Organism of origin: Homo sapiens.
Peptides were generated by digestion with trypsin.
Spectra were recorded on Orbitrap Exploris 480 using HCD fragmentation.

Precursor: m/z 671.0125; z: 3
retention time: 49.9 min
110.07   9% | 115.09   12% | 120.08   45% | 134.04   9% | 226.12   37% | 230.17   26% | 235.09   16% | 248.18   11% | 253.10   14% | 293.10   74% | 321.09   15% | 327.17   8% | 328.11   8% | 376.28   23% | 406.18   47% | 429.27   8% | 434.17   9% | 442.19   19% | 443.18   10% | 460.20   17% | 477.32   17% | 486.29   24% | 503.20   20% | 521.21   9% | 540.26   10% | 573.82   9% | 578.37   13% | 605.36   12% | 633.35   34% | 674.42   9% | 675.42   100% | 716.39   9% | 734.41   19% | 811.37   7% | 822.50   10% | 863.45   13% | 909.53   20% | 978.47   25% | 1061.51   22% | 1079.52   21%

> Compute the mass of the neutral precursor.
A neutral mass of 2010.016 Da follows from (m/z − 1.00728) × 3.

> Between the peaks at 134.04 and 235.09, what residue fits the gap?
It works out to 101.05, which fits threonine (T) (residue mass 101.05).

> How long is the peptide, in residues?
16 residues long.

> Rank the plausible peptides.
(tmt)-AQGFTEDTIVFLPQTD, probability 0.99

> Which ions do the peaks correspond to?
120.08 (immonium F), 633.35 (b4), 230.17 (tag ion), 978.47 (b7), 486.29 (b3), 1061.51 (b8-H2O), 1079.52 (b8), 734.41 (b5), 442.19 (y4-H2O), 460.20 (y4), 235.09 (y2), 863.45 (b6), 605.36 (a4), 716.39 (b5-H2O), 134.04 (y1), 429.27 (b2), 327.17 (internal PQT)

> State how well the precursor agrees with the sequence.
Calc. m/z 671.0122, error +0.4 ppm.

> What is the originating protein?
Prostaglandin-H2 D-isomerase (PTGDS, P41222), residues 169 to 184.

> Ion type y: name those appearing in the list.
y1, y2 and y4.

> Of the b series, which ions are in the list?
b2, b3, b4, b5, b6, b7 and b8.